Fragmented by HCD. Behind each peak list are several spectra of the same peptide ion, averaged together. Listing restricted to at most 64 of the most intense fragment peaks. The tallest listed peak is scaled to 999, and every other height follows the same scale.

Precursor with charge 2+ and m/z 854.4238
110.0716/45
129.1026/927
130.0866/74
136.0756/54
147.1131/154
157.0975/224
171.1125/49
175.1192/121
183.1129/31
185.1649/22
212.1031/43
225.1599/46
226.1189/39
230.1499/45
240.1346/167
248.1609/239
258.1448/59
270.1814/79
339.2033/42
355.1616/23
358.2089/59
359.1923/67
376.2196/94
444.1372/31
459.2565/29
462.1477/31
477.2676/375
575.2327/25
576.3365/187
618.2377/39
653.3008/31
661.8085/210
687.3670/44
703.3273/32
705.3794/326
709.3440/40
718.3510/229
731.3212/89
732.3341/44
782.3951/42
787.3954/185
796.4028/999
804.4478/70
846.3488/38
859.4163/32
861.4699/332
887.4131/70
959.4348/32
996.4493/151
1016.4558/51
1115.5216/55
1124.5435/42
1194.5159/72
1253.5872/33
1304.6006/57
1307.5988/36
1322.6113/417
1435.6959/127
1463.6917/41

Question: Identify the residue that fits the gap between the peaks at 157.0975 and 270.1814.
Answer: It works out to 113.0839, which fits leucine or isoleucine (L/I) (residue mass 113.0841).

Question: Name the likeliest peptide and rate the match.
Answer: GVIC(cam)EKC(cam)GVEVTQTK
Estimated confidence: near certain, 99%

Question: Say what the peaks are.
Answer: a2 (129.1026), y1-NH3 (130.0866), y1 (147.1131), b2 (157.0975), y2-H2O (230.1499), internal-EK-H2O (240.1346), y2 (248.1609), internal-EK (258.1448), b3 (270.1814), y3-H2O (358.2089), y3-NH3 (359.1923), y3 (376.2196), y4-H2O (459.2565), y4 (477.2676), y5 (576.3365), y6 (705.3794), y7 (804.4478), y8 (861.4699)

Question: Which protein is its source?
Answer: DNA-directed RNA polymerase subunit beta' (rpoC, P0A8T7), residues 82 to 96.